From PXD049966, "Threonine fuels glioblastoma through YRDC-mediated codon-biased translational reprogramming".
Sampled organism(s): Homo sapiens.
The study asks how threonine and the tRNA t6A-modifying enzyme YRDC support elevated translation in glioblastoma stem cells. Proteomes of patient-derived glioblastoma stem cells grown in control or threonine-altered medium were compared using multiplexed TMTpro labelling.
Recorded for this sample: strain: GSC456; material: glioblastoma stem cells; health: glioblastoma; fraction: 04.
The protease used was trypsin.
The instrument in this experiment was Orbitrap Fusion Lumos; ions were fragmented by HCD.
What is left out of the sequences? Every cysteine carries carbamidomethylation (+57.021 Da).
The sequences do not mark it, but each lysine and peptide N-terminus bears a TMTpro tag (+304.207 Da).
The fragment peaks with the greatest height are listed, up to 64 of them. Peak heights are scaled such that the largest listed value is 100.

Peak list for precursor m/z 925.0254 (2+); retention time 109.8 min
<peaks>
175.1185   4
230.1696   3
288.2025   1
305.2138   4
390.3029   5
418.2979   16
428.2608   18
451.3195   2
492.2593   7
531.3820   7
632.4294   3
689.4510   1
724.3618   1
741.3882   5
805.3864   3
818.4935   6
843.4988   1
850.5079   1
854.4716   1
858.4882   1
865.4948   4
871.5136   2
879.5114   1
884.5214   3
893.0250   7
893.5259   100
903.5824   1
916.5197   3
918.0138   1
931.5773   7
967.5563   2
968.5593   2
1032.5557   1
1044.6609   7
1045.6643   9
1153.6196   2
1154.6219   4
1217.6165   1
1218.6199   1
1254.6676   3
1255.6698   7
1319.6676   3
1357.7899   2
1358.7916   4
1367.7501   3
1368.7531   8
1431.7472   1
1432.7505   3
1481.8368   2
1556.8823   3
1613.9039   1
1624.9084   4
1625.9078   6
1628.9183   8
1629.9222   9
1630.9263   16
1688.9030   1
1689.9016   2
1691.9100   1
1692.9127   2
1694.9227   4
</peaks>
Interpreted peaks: y4-CH4SO 428.2608 | b1 418.2979 | b7 iso1 1045.6643 | b2 531.3820 | b6 931.5773 | y4 492.2593 | b7 1044.6609 | precursor-CH4SO++ 893.0250 | b5 818.4935 | y7-CH4SO 741.3882 | a1 390.3029 | whole tag 305.2138 | y1 175.1185 | b3 632.4294 | y12-CH4SO 1254.6676 | y13-CH4SO 1367.7501 | y7 805.3864 | y11-CH4SO 1153.6196 | b10 1357.7899 | y9-CH4SO 967.5563 | b4 689.4510 | y11 iso1 1218.6199 | y2 288.2025 | y8-CH4SO 854.4716 | a6 903.5824 | y13 1431.7472 | y11 1217.6165
Candidate sequences:
1) LLTGELLPTDGM(+15.99)IR | 0.99
Modified residues: oxidation on M12; Calculated mass: 1848.0351 Da; Mass error: +0.6 ppm; Explained intensity: 37%; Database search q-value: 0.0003; From protein: ATP-binding cassette sub-family F member 2 (ABCF2, Q9UG63); Order taken from the database: P8-D10, G11-M12